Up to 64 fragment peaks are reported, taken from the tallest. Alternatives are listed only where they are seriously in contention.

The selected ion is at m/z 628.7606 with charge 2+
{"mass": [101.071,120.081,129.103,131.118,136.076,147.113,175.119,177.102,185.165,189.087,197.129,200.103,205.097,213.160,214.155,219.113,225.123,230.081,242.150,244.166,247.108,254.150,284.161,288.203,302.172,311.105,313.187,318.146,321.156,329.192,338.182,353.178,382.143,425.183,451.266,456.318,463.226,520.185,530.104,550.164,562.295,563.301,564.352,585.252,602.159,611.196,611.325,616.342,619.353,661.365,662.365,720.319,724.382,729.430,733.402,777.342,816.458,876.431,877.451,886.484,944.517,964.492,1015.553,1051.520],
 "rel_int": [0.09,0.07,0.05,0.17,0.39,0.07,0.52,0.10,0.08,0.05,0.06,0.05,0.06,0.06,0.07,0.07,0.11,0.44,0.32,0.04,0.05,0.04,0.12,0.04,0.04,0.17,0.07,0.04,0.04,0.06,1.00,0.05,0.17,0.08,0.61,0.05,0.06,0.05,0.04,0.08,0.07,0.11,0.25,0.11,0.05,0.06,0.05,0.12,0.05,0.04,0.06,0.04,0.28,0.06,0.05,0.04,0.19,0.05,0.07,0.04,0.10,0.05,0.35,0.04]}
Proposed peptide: YM[Oxidation]AC[Trioxidation]C[Carbamidomethyl]LLYR (0.90)
Modifications: oxidation on M2, trioxidation on C4 and carbamidomethylation on C5; Molecular formula: C52H81N13O17S3; Theoretical neutral mass: 1255.5036 Da; Precursor mass error: +2.5 ppm; Matched intensity: 44%; Backbone bonds with an ion: 7 of 8; Neutral mass: 1255.507 Da
Ion assignments: 338.182 [y2]; 451.266 [y3]; 175.119 [y1]; 136.076 [immonium Y]; 724.382 [y5]; 564.352 [y4]; 311.105 [b2]; 382.143 [b3]; 247.108 [b2-CH4SO]; 321.156 [y2-NH3]; 530.104 [int(M[Oxidation]AC[Trioxidation]C[Carbamidomethyl])]; 318.146 [b3-CH4SO]

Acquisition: Organism: Homo sapiens. Proteolysis was carried out with trypsin. Fragment spectra were generated by HCD and measured on Q Exactive HF.